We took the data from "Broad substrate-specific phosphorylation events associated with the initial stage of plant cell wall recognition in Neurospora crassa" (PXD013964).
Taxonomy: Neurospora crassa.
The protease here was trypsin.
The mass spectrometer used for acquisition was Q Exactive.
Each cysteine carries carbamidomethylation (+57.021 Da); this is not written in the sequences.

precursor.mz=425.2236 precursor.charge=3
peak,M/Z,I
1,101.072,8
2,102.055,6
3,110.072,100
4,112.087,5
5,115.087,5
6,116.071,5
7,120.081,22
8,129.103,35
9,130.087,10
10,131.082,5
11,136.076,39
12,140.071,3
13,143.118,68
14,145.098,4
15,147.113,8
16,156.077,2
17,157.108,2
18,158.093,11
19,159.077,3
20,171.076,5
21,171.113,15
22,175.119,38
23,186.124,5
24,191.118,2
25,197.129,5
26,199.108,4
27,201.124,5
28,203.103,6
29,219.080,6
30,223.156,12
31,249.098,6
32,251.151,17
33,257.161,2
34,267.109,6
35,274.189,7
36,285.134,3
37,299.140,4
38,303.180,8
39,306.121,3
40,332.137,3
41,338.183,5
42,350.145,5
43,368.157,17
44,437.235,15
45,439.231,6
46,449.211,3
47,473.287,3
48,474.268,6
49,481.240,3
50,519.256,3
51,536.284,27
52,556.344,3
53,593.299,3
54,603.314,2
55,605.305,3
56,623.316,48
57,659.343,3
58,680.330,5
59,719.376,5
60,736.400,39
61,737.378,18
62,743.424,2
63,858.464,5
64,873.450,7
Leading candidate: AVTEHLSPTYR
Reliability: 99%
Matched intensity: 69%; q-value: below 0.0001; Protein: Ribose-5-phosphate isomerase (ppm-3, V5IM49); Observed mass: 1272.649 Da
Fragment annotation: E immonium at 102.06 | H immonium at 110.07 | R-NH3 immonium at 112.09 | Y immonium at 136.08 | a2 at 143.12 | y1-H2O at 157.11 | y1-NH3 at 158.09 | b2 at 171.11 | y1 at 175.12 | PT internal at 199.11 | VT internal at 201.12 | HL-CO internal at 223.16 | EH-H2O internal at 249.10 | HL internal at 251.15 | EH internal at 267.11 | y2 at 338.18 | TEH-H2O internal at 350.15 | TEH internal at 368.16 | y7++ at 437.24 | y3 at 439.23 | TEHL internal at 481.24 | y4-NH3 at 519.26 | y4 at 536.28 | y10-NH3++ at 593.30 | y5-H2O at 605.31 | y5 at 623.32 | y6-NH3 at 719.38 | y6 at 736.40